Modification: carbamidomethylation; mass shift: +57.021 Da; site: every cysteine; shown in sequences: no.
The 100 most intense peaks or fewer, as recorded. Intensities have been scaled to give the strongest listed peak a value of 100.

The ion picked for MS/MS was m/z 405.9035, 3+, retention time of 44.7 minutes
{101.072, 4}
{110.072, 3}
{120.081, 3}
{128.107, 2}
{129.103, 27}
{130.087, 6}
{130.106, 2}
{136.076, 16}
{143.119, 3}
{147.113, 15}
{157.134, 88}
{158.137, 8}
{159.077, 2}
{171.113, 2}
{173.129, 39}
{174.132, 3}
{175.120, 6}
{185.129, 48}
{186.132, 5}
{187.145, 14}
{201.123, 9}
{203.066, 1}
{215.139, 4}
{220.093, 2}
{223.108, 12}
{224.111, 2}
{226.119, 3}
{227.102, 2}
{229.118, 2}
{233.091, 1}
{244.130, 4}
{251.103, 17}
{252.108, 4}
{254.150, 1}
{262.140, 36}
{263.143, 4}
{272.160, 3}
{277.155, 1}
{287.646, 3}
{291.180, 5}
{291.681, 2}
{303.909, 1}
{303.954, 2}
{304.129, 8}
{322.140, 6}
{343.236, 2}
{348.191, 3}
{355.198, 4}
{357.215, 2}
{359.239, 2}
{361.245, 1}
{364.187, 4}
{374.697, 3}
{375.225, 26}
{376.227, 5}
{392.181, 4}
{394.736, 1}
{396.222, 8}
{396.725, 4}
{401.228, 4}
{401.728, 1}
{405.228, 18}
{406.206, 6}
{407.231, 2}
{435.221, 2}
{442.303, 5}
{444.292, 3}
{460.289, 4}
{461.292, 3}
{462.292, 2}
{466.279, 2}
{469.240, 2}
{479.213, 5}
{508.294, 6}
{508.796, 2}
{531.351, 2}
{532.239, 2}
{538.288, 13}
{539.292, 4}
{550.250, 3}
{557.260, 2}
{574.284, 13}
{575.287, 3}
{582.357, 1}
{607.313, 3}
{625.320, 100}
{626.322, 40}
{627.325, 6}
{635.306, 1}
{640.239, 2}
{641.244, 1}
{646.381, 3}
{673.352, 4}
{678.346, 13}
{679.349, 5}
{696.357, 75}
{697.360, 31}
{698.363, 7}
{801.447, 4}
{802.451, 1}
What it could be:
1) TVTIKVPEKNS [0.90]
Modifications: none
Formula: C53H94N14O18
Theoretical neutral mass: 1214.6871 Da
Matched intensity: 11%
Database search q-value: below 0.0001
Observed mass: 1214.689 Da
Ions assigned:
173.129,a2
574.284,y5
201.123,b2
508.294,y9 2+
401.228,y7 2+
673.352,y6
801.447,y7
575.287,y5 M+1
287.646,y5 2+
174.132,a2 M+1
348.191,y3
508.796,y9 2+ M+1
220.093,y2
557.260,y5-NH3
401.728,y7 2+ M+1
802.451,y7 M+1
203.066,y2-NH3
Looks chimeric with: LASYLDK/2 at m/z 405.22, with y1 147.113, b2 185.129, y2 262.140, b3 272.160, y3 375.225, b4 435.221, y4 538.288, y5 625.320, y6 696.357

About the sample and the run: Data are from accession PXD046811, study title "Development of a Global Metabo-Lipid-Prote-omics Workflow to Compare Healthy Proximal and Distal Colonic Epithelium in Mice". The sample analysed here came from Mus musculus. Sample conditions: genotype: wild type; health: healthy. The digest was prepared with trypsin. Peptides were fragmented with HCD and the spectra were recorded on Q Exactive HF-X.